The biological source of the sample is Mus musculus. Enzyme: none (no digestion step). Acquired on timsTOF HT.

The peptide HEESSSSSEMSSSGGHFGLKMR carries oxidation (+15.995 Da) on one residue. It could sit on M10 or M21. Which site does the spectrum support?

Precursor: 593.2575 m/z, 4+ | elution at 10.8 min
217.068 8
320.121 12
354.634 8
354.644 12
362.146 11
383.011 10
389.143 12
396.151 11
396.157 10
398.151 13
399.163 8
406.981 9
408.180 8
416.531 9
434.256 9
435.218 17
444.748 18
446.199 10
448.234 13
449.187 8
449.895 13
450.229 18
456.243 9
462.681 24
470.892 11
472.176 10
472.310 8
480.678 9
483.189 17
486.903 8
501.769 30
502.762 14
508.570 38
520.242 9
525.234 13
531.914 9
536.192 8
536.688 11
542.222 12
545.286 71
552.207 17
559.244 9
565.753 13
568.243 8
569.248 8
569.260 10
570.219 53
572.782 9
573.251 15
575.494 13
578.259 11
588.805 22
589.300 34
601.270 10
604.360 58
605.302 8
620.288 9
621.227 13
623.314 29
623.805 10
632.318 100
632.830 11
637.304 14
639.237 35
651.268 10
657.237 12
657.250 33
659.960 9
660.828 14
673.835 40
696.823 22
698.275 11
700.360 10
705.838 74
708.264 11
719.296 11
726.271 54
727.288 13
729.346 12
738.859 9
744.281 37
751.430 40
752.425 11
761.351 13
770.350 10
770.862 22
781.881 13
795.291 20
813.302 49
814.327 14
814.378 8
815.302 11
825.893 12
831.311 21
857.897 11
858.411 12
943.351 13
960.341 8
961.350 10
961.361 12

M10 fits y10++ at 545.286, y5+ at 604.360 and y12++ at 632.318; the alternative, M21, fails to. The modification is assigned to M10: HEESSSSSEM(ox)SSSGGHFGLKMR.

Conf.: 99%
Identified fragments: 434.256 y3+; 604.360 y5+; 751.430 y6+; 444.748 y7++; 501.769 y9++; 545.286 y10++; 588.805 y11++; 632.318 y12++; 705.838 y13++; 470.892 y13+++; 770.350 y14++; 396.151 b3+; 483.189 b4+; 570.219 b5+; 657.250 b6+; 744.281 b7+; 831.311 b8+; 480.678 b9++; 623.314 y12-H2O++; 623.805 y12-NH3++; 673.835 y13-CH4SO++; 696.823 y13-H2O++; 761.351 y14-H2O++; 552.207 b5-H2O+; 639.237 b6-H2O+; 320.121 b6-H2O++; 726.271 b7-H2O+; 813.302 b8-H2O+; 542.222 a5+